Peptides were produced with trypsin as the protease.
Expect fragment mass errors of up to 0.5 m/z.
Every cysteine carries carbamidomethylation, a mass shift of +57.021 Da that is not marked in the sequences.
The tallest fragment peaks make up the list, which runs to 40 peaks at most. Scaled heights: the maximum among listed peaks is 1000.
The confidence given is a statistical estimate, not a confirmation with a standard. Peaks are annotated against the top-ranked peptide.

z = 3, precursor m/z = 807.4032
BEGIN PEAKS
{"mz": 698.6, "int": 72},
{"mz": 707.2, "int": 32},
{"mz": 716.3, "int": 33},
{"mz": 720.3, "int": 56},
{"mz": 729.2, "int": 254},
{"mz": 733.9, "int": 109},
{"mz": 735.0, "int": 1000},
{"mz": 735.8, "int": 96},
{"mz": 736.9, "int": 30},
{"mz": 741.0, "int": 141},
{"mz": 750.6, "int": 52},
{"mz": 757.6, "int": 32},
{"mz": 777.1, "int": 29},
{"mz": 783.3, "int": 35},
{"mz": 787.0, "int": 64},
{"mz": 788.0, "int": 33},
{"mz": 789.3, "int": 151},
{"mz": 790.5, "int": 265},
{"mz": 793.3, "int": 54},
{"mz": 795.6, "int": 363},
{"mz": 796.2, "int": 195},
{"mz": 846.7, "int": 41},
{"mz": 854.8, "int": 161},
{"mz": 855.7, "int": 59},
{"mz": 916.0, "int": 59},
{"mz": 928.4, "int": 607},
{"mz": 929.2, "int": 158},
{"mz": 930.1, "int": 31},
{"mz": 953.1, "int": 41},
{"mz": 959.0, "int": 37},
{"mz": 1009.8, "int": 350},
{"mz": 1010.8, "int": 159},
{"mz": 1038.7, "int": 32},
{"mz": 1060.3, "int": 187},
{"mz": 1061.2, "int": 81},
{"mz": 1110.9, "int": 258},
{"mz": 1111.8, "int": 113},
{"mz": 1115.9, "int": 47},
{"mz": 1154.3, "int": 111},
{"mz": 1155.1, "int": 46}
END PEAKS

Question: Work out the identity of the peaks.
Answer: y12++ = 698.6; y13++ = 733.9; y14++ = 790.5; y15++ = 854.8; y16++ = 928.4; y17++ = 1009.8; y18++ = 1060.3; y19++ = 1110.9; y19+++ = 741.0; y20++ = 1154.3

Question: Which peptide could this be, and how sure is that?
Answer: LSTTYFQLADEIAQDEIAHVR
Confidence: 99%

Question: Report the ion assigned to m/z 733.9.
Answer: The ion at m/z 733.9 is y13++, corresponding to the last 13 residues (ADEIAQDEIAHVR), charge 2+.

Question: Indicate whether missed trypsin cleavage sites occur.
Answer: There are none.